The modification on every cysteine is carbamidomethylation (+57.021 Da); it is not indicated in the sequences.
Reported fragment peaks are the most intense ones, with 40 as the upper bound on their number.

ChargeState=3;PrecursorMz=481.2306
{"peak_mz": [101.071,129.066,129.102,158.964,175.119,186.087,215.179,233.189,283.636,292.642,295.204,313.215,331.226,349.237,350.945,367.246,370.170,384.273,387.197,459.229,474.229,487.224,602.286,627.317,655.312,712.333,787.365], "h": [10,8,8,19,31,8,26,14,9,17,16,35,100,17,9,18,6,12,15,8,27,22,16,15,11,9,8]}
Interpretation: GRGESPAGQQSPDR, 0.99
Modified residues: none
Calculated mass: 1440.6706 Da
Share of listed intensity explained: 41%
Residues the ladder does not order: G1-S5, P12-D13
Interpreted peaks: {"101.071": "imm. Q", "175.119": "y1", "283.636": "b6-H2O++", "292.642": "b6++", "370.170": "y3-NH3", "387.197": "y3", "459.229": "a5", "474.229": "y4", "487.224": "b5", "602.286": "y5", "627.317": "a7", "655.312": "b7", "712.333": "b8", "787.365": "y7"}

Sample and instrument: The sample under study is from Rattus norvegicus. Sample details: method: nanoLC-MS/MS, data-dependent acquisition, label-free. Peptides were generated by digestion with trypsin.